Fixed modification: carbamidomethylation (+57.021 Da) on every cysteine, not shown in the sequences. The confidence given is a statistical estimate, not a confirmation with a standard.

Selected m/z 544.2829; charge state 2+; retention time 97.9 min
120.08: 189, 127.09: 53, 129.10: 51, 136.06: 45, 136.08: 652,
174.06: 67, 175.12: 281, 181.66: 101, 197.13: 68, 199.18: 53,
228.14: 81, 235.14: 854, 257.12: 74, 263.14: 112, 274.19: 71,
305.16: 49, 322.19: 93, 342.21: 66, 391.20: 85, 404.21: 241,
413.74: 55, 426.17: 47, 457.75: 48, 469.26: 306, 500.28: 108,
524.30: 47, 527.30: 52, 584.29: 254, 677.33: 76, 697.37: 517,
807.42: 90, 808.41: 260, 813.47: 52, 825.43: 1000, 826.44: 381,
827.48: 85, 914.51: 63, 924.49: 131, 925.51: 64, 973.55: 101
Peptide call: YVQLDFFR [99%]
PTMs: none; Formula: C53H74N12O13; Error: +1.3 ppm; Intensity explained: 74%; Cleavages seen: 7 of 7; Neutral mass: 1086.551 Da; Order taken from the database: none
Fragment annotation: 120.08 imm. F, 136.08 imm. Y, 175.12 y1, 228.14 internal VQ, 235.14 a2, 263.14 b2, 305.16 y2-NH3, 322.19 y2, 391.20 b3, 404.21 y6-H2O^2, 469.26 y3, 584.29 y4, 697.37 y5, 807.42 y6-H2O, 808.41 y6-NH3, 825.43 y6, 924.49 y7

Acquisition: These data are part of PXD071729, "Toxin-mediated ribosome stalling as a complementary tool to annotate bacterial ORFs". The biological source of the sample is Mycobacterium tuberculosis H37Rv. Digestion of the proteins employed trypsin. The mass spectrometer used for acquisition was Orbitrap Eclipse.